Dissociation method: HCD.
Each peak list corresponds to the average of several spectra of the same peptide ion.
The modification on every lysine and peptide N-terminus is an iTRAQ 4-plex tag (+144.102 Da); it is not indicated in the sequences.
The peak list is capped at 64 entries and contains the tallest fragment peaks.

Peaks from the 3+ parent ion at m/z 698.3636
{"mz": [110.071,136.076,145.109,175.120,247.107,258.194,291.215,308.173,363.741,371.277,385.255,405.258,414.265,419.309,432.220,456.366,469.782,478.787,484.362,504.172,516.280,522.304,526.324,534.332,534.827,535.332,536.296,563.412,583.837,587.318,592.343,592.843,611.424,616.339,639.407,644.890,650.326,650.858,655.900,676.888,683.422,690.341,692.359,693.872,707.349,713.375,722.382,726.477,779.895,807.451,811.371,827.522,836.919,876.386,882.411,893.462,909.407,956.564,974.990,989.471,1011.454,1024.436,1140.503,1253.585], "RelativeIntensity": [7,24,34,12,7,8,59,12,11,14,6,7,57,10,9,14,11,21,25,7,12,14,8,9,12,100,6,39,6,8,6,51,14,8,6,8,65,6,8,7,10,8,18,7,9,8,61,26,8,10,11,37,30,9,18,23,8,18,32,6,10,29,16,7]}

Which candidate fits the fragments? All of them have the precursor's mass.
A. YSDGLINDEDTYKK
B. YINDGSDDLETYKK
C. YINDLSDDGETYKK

B = YINDGSDDLETYKK. Matched b and y ions stand at 11 for A, 20 for B and 14 for C.

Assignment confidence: 99%
Fragment matches: 136.076: Y immonium | 145.109: tag ion | 291.215: y1 | 308.173: b1 | 363.741: y3^2 | 405.258: y4-H2O^2 | 414.265: y4^2 | 469.782: y5-H2O^2 | 478.787: y5^2 | 526.324: y6-H2O^2 | 535.332: y6^2 | 563.412: y2 | 583.837: y7-H2O^2 | 592.843: y7^2 | 650.326: b4 | 692.359: p-H2O^3 | 693.872: y9^2 | 707.349: b5 | 713.375: y10-H2O^2 | 722.382: y10^2 | 726.477: y3 | 779.895: y11^2 | 827.522: y4 | 836.919: y12^2 | 893.462: y13^2 | 909.407: b7 | 956.564: y5 | 1024.436: b8